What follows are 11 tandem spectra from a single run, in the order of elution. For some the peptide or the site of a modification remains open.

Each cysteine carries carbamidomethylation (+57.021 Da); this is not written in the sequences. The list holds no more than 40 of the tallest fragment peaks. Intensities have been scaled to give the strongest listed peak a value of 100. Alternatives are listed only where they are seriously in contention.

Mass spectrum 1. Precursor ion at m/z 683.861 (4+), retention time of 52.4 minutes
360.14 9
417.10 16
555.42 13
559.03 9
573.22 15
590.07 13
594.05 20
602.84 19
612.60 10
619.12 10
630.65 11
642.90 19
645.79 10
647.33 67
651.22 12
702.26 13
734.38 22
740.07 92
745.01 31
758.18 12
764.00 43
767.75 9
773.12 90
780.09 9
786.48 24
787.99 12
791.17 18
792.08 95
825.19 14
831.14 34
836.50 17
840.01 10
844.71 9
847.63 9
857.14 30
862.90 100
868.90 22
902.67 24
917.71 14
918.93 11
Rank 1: TNNLKKTVYLIRHGQAQHNVGPDE - 0.90
Theoretical neutral mass: 2731.4154 Da; Taxon: Schizosaccharomyces pombe; Neutral mass: 2731.415 Da
Ions assigned:
360.14 → y3
417.10 → y4
740.07 → b19+++
773.12 → b20+++
840.01 → y22+++
862.90 → b23+++
917.71 → y16++

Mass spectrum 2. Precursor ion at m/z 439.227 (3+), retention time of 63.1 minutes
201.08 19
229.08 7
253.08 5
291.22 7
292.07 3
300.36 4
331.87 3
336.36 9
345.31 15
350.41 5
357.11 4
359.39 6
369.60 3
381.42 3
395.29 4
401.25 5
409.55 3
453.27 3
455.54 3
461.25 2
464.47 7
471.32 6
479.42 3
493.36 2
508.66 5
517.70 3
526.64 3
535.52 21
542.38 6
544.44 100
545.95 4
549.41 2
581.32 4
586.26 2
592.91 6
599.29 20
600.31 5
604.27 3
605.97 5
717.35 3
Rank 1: DLCKSLGATHTL - 0.99
Theoretical neutral mass: 1314.6602 Da; Taxon: Schizosaccharomyces pombe; Neutral mass: 1314.659 Da
Ions assigned:
201.08 → a2
229.08 → b2
453.27 → y4-H2O
471.32 → y4
535.52 → y10-H2O++
544.44 → y10++
586.26 → b5-H2O
599.29 → y6
600.31 → y6 isotope
604.27 → b5
717.35 → b6

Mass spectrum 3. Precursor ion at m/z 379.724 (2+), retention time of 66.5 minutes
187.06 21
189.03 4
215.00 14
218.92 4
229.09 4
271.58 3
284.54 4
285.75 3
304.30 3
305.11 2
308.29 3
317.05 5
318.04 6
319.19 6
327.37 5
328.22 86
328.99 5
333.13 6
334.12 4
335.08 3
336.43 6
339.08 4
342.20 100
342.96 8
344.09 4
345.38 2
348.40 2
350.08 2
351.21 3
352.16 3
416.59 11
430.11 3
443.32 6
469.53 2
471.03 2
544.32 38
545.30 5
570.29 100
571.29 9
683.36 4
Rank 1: VDKNLIG - 0.70; alternatively DVKNILG - 0.05; alternatively other - 0.25
Neutral mass: 757.433 Da
Ions assigned (first sequence):
187.06 → a2
189.03 → y2
215.00 → b2
342.20 → b6++
544.32 → y5
545.30 → y5 isotope
570.29 → b5
571.29 → b5 isotope
683.36 → b6

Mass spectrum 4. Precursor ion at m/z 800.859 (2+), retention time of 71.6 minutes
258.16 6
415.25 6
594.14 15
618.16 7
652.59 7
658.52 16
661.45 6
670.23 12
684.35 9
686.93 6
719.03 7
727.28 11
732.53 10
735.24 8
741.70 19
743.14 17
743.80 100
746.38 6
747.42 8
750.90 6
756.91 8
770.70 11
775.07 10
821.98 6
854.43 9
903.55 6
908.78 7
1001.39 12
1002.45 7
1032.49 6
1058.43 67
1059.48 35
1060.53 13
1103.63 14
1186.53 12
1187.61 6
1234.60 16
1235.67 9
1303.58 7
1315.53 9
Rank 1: DGIEKGFREAMSCT - 0.99
Theoretical neutral mass: 1599.7021 Da; Taxon: Schizosaccharomyces pombe; Neutral mass: 1599.703 Da
Ions assigned:
258.16 → a3
415.25 → b4
594.14 → y10++
658.52 → y11++
661.45 → b12++
743.80 → y13++
747.42 → b7
854.43 → y7
903.55 → b8
1001.39 → y8
1002.45 → y8 isotope
1032.49 → b9
1058.43 → y9
1059.48 → y9 isotope
1103.63 → b10
1186.53 → y10
1187.61 → y10 isotope
1234.60 → b11
1235.67 → b11 isotope
1303.58 → b12-H2O
1315.53 → y11

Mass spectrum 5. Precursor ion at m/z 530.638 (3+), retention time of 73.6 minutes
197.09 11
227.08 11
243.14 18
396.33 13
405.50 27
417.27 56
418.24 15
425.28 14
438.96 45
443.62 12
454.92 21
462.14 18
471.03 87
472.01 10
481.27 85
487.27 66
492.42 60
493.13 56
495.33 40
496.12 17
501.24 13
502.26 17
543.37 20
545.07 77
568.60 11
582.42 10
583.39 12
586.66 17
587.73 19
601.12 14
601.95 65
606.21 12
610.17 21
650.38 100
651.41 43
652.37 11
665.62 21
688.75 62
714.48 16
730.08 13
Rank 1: DAIRGHPELVLKEI - 0.90
Theoretical neutral mass: 1588.8937 Da; Taxon: Schizosaccharomyces pombe; Neutral mass: 1588.892 Da
Ions assigned:
243.14 → y2-H2O
438.96 → b8++
471.03 → y8++
487.27 → b13+++
492.42 → y13+++
495.33 → b9++
502.26 → y4
545.07 → b10++
583.39 → y5-H2O
650.38 → b6
651.41 → b6 isotope
665.62 → b12++
714.48 → y6
730.08 → b13++

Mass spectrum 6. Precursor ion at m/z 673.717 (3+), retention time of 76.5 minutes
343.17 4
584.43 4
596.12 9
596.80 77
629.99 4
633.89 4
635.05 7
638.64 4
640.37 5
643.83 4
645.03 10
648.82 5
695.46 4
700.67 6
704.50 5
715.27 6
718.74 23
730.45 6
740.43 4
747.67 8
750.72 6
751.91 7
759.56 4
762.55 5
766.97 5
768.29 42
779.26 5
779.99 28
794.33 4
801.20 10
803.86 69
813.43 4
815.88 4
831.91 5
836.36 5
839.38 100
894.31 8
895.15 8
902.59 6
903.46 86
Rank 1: DVQAAVTSIKSRRTIQFV - 0.90
Theoretical neutral mass: 2018.1273 Da; Taxon: Schizosaccharomyces pombe; Neutral mass: 2018.129 Da
Ions assigned:
343.17 → b3
584.43 → b6
718.74 → y12++
768.29 → y13++
803.86 → y14++
839.38 → y15++
894.31 → y16-H2O++
903.46 → y16++

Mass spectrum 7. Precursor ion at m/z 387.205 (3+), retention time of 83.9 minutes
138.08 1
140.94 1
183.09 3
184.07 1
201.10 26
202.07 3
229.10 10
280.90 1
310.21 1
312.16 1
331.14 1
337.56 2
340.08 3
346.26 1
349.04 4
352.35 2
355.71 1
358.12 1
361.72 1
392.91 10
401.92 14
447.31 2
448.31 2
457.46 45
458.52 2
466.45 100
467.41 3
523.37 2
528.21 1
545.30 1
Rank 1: DLEELIHKY - 0.99
Theoretical neutral mass: 1158.5921 Da; Taxon: Schizosaccharomyces pombe; Neutral mass: 1158.593 Da
Ions assigned:
201.10 → a2
229.10 → b2
337.56 → y5++
340.08 → b3-H2O
392.91 → y6-H2O++
401.92 → y6++
447.31 → y3
457.46 → y7-H2O++
466.45 → y7++

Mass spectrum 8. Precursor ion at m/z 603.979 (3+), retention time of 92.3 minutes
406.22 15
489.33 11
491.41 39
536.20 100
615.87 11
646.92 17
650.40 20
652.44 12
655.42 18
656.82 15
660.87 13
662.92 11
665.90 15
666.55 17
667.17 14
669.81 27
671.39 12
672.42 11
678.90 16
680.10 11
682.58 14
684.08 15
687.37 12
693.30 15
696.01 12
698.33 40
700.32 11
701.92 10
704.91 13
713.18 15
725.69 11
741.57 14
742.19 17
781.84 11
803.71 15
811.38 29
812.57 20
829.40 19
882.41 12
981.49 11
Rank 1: DAPAAGEAKAVPEELLQT - 0.90
Theoretical neutral mass: 1808.9156 Da; Taxon: Schizosaccharomyces pombe; Neutral mass: 1808.915 Da
Ions assigned:
406.22 → b9++
491.41 → b11++
725.69 → b15++
781.84 → b16++
811.38 → b9
829.40 → y7
882.41 → b10
981.49 → b11

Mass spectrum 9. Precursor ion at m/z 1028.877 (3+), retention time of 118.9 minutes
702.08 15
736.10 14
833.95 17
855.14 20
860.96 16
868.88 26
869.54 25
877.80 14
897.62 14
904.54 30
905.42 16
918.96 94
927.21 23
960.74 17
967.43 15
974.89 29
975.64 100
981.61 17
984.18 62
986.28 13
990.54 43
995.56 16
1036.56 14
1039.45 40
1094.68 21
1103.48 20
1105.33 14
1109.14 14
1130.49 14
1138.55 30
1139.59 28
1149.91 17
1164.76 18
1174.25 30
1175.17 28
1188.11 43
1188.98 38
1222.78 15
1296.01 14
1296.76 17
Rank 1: DLNNAREISRHIVFAVLKQAVSEGMSTV - 0.90
Theoretical neutral mass: 3083.6186 Da; Taxon: Schizosaccharomyces pombe; Neutral mass: 3083.609 Da
Ions assigned:
868.88 → b15++
918.96 → b16++
974.89 → b17++
995.56 → b9-H2O
1036.56 → y19++
1039.45 → b18++
1103.48 → b19++
1138.55 → b20++
1188.11 → b21++
1222.78 → b22-H2O++

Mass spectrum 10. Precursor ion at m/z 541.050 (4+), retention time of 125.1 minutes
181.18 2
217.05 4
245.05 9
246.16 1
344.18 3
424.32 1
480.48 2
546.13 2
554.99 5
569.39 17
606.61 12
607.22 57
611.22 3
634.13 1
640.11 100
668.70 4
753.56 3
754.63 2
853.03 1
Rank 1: DEVIAKGLDIMESTLKALSK - 0.90
Theoretical neutral mass: 2160.1712 Da; Taxon: Schizosaccharomyces pombe; Neutral mass: 2160.171 Da
Ions assigned:
245.05 → b2
344.18 → b3
569.39 → y16+++
606.61 → y17+++
611.22 → y11++
640.11 → y18+++
668.70 → y12++
753.56 → y14++

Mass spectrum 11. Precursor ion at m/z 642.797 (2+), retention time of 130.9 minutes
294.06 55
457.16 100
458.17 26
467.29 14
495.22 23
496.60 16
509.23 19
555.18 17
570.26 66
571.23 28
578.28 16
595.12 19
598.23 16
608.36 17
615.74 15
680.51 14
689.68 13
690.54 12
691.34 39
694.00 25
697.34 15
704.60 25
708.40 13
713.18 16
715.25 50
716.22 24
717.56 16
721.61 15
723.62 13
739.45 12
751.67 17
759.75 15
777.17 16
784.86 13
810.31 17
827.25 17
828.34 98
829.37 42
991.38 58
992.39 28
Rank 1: DAPSSWALYFQ - 0.90
Theoretical neutral mass: 1283.5823 Da; Taxon: Schizosaccharomyces pombe; Neutral mass: 1283.579 Da
Ions assigned:
294.06 → y2
457.16 → y3
570.26 → y4
571.23 → y4 isotope
697.34 → b7-H2O
715.25 → b7
716.22 → b7 isotope
810.31 → b8-H2O or y6-NH3
827.25 → y6
828.34 → b8
829.37 → b8 isotope
991.38 → b9
992.39 → b9 isotope

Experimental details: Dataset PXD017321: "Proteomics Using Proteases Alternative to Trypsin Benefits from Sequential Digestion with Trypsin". The sample was obtained from Schizosaccharomyces pombe OY26. Conditions of this sample: strain: oy26; material: whole cell lysate; extract: in-gel digest with AspN. Digestion was done with Asp-N. Note that the data were acquired on LTQ Orbitrap Elite with CID fragmentation. Fragments were measured at unit resolution, so match them within 0.5 m/z.